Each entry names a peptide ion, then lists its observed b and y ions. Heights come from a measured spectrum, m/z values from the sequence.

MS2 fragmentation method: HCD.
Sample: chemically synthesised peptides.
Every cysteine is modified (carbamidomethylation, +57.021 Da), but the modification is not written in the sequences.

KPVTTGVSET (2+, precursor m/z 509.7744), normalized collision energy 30
120.066 | 1.00 (y1)
226.155 | 0.07 (b2)
249.108 | 0.08 (y2)
325.223 | 0.19 (b3)
336.140 | 0.12 (y3)
385.724 | 0.07 (b8++)
584.340 | 0.18 (b6)
683.409 | 0.74 (b7)
770.441 | 0.45 (b8)
899.483 | 0.57 (b9)

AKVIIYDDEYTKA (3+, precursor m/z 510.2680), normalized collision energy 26
200.139 | 0.19 (b2)
218.150 | 0.27 (y2)
241.634 | 0.09 (y4++)
299.208 | 0.09 (b3)
319.198 | 0.39 (y3)
344.723 | 0.04 (b6++)
363.669 | 0.08 (y6++)
412.292 | 0.68 (b4)
421.182 | 0.06 (y7++)
482.261 | 0.84 (y4)
502.714 | 0.25 (y8++)
525.376 | 1.00 (b5)
559.256 | 0.08 (y9++)
611.304 | 0.31 (y5)
688.439 | 0.14 (b6)
720.374 | 0.04 (b12++)
726.330 | 0.50 (y6)
729.380 | 0.08 (y12++)
803.466 | 0.14 (b7)
841.357 | 0.61 (y7)
918.493 | 0.16 (b8)
1004.421 | 0.25 (y8)
1047.536 | 0.09 (b9)

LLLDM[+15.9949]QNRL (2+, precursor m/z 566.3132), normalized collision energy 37
132.102 | 0.04 (y1)
227.175 | 0.98 (b2)
288.203 | 0.12 (y2)
339.174 | 0.06 (y5++)
396.687 | 0.04 (y6++)
402.246 | 0.24 (y3)
453.229 | 0.06 (y7++)
530.305 | 0.38 (y4)
677.340 | 0.52 (y5)
792.367 | 1.00 (y6)
905.451 | 0.70 (y7)
1018.535 | 0.12 (y8)

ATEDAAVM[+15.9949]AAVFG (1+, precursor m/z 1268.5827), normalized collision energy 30
417.162 | 0.29 (b4)
488.199 | 0.38 (b5)
559.236 | 0.87 (b6)
658.304 | 0.76 (b7)
805.340 | 0.61 (b8)
876.377 | 1.00 (b9)
947.414 | 0.57 (b10)
1046.482 | 0.18 (b11)

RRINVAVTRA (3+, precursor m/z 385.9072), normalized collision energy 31
157.108 | 0.11 (b2++)
270.672 | 0.13 (b4++)
313.210 | 0.03 (b2)
320.206 | 0.05 (b5++)
347.204 | 0.37 (y3)
355.725 | 0.32 (b6++)
405.259 | 0.32 (b7++)
446.272 | 1.00 (y4)
455.783 | 0.18 (b8++)
500.307 | 0.05 (y9++)
517.309 | 0.87 (y5)
616.378 | 0.16 (y6)
710.442 | 0.03 (b6)
730.421 | 0.08 (y7)
843.505 | 0.08 (y8)

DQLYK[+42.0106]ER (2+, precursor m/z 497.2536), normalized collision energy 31
175.119 | 0.11 (y1)
244.093 | 0.70 (b2)
304.162 | 0.11 (y2)
319.169 | 0.04 (y4++)
357.177 | 0.08 (b3)
375.711 | 0.02 (y5++)
474.267 | 0.37 (y3)
637.330 | 1.00 (y4)
750.414 | 0.95 (y5)

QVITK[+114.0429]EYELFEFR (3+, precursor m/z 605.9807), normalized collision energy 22
175.119 | 0.04 (y1)
228.134 | 0.13 (b2)
299.653 | 0.11 (y4++)
322.187 | 0.11 (y2)
341.218 | 0.03 (b3)
356.195 | 0.16 (y5++)
407.227 | 0.05 (b6++)
420.716 | 0.03 (y6++)
451.230 | 0.32 (y3)
488.759 | 0.04 (b7++)
502.248 | 0.07 (y7++)
553.280 | 0.09 (b8++)
566.769 | 0.03 (y8++)
598.298 | 1.00 (y4)
609.822 | 0.08 (b9++)
687.838 | 0.19 (y9++)
711.382 | 0.54 (y5)
738.362 | 0.39 (y10++)
794.904 | 0.57 (y11++)
813.446 | 0.03 (b6)
840.425 | 0.37 (y6)
1003.488 | 0.12 (y7)
1105.552 | 0.04 (b8)
1132.531 | 0.04 (y8)

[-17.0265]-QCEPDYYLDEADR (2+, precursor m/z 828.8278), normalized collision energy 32
175.119 | 0.37 (y1)
272.070 | 0.58 (b2)
361.183 | 0.28 (y3)
401.113 | 0.42 (b3)
490.226 | 0.41 (y4)
605.253 | 0.64 (y5)
613.192 | 0.24 (b5)
628.775 | 0.22 (y10++)
718.337 | 0.81 (y6)
881.400 | 1.00 (y7)
1044.463 | 0.33 (y8)
1159.490 | 0.22 (y9)
1256.543 | 0.44 (y10)

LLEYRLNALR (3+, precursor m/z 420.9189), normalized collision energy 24
175.119 | 0.02 (y1)
227.175 | 0.06 (b2)
453.269 | 0.19 (y7++)
517.791 | 1.00 (y8++)
574.333 | 0.50 (y9++)

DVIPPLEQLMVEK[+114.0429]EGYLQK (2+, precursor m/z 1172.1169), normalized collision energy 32
147.113 | 0.02 (y1)
215.103 | 0.15 (b2)
275.171 | 0.07 (y2)
328.187 | 0.02 (b3)
388.255 | 0.07 (y3)
551.319 | 0.02 (y4)
608.340 | 0.08 (y5)
737.383 | 0.05 (y6)
764.419 | 0.02 (b7)
892.477 | 0.02 (b8)
960.001 | 0.04 (y15++)
979.521 | 0.09 (y7)
1008.527 | 1.00 (y16++)
1108.563 | 0.09 (y8)
1207.632 | 0.07 (y9)
1338.672 | 0.08 (y10)
1451.756 | 0.04 (y11)
1579.815 | 0.03 (y12)
1708.857 | 0.02 (y13)
1918.994 | 0.02 (y15)

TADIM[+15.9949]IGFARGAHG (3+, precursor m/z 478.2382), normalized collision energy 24
173.092 | 0.28 (b2)
213.098 | 0.03 (y2)
288.119 | 0.11 (b3)
358.185 | 0.01 (y7++)
386.696 | 0.04 (y8++)
401.203 | 0.01 (b4)
443.238 | 0.06 (y9++)
516.756 | 0.24 (y10++)
568.295 | 0.02 (y6)
573.298 | 0.18 (y11++)
630.811 | 1.00 (y12++)
666.330 | 0.18 (y13++)
715.363 | 0.01 (y7)
772.385 | 0.08 (y8)
885.469 | 0.04 (y9)

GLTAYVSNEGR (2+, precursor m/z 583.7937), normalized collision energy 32
171.113 | 0.22 (b2)
175.119 | 0.04 (y1)
232.140 | 0.13 (y2)
272.160 | 0.23 (b3)
343.198 | 0.08 (b4)
361.183 | 0.03 (y3)
412.698 | 0.03 (y7++)
475.226 | 0.12 (y4)
506.261 | 0.04 (b5)
562.258 | 0.83 (y5)
605.329 | 0.01 (b6)
661.326 | 0.86 (y6)
824.390 | 1.00 (y7)
895.427 | 0.42 (y8)
996.474 | 0.22 (y9)

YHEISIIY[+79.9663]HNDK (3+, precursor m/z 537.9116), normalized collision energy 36
147.113 | 0.30 (y1)
257.124 | 0.03 (y4++)
262.140 | 0.08 (y2)
301.130 | 1.00 (b2)
376.183 | 0.27 (y3)
378.639 | 0.07 (y5++)
430.172 | 0.47 (b3)
435.181 | 0.22 (y6++)
491.723 | 0.07 (y7++)
513.242 | 0.42 (y4)
535.239 | 0.07 (y8++)
543.256 | 0.14 (b4)
630.288 | 0.22 (b5)
743.372 | 0.09 (b6)
756.271 | 0.71 (y5)
869.355 | 0.48 (y6)
982.439 | 0.11 (y7)
1069.471 | 0.21 (y8)